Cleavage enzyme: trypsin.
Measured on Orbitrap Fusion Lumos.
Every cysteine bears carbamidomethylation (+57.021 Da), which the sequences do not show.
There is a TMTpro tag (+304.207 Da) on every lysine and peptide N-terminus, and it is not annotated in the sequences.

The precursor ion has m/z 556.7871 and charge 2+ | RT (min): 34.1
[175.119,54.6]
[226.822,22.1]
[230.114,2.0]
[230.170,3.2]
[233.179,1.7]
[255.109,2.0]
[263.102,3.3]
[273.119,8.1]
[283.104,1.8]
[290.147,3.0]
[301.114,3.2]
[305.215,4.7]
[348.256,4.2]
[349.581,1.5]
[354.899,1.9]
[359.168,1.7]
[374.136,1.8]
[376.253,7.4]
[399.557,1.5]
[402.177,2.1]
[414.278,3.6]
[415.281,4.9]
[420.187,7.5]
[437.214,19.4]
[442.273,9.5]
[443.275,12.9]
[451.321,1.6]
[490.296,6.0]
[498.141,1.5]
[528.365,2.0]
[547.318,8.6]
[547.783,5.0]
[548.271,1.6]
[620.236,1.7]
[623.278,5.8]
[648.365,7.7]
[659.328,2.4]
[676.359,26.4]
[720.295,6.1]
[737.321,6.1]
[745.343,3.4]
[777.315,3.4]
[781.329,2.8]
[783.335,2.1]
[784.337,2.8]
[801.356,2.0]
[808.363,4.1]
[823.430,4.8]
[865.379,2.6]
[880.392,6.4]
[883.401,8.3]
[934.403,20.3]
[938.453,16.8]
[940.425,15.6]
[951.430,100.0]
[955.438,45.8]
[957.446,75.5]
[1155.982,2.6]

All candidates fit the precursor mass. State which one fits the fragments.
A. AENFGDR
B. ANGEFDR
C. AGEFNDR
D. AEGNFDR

Option B. How many b and y ions match? 6 for A, 11 for B, 6 for C and 8 for D.

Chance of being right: 0.99
Peak identities: y1 (175.119), y2 (290.147), y3 (437.214), y5 (623.278), y6 (737.321), b1 (376.253), b2 (490.296), b3 (547.318), b4 (676.359), b5 (823.430), b6 (938.453), y2-NH3 (273.119), y3-NH3 (420.187), y6-NH3 (720.295), b4-NH3 (659.328), a1 (348.256), a4 (648.365), prec-H2O 2+ (547.783), prec-NH3 2+ (548.271), NGE-H2O internal (283.104), NGE internal (301.114), tag ion (305.215)